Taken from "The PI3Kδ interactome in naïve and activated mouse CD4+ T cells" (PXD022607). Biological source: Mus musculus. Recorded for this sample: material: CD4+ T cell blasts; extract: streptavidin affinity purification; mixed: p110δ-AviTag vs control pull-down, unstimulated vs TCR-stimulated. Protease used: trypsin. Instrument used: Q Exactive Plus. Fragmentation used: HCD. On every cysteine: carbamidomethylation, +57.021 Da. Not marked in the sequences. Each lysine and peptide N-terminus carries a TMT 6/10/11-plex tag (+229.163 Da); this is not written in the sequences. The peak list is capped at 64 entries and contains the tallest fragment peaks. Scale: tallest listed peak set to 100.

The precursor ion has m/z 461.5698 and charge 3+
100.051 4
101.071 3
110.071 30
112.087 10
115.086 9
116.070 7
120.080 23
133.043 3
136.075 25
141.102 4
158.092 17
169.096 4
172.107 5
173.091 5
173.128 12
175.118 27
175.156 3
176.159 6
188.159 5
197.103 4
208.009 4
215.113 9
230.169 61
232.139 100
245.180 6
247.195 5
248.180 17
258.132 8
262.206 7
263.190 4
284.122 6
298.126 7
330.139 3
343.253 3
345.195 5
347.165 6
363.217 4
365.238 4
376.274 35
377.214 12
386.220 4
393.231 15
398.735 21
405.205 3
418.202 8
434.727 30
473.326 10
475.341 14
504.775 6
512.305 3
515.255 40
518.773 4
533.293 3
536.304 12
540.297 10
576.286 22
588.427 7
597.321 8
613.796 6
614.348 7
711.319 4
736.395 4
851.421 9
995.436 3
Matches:
1. YFGRDPADGR (99%)
Modified residues: only the fixed ones | Precursor error: -4.8 ppm | Explained intensity: 62% | Bond coverage: 9 of 9 | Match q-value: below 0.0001 | From protein: Polyribonucleotide nucleotidyltransferase 1, mitochondrial (Pnpt1, Q8K1R3) | Protein positions: 735-744 | Species: Mus musculus | Stretches of unproven order: none
Ions assigned:
- 175.12: y1
- 232.14: y2
- 347.17: y3
- 418.20: y4
- 515.26: y5
- 258.13: y5^2
- 393.23: b1
- 540.30: b2
- 597.32: b3
- 377.21: b4^2
- 434.73: b5^2
- 518.77: b7^2
- 576.29: b8^2
- 158.09: y1-NH3
- 215.11: y2-NH3
- 330.14: y3-NH3
- 736.40: b4-NH3
- 851.42: b5-NH3
- 365.24: a1
- 512.31: a2
- 141.10: int PA-CO
- 169.10: int PA
- 284.12: int DPA
- 112.09: Imm-R-NH3
- 120.08: Imm-F
- 136.08: Imm-Y
- 230.17: intact tag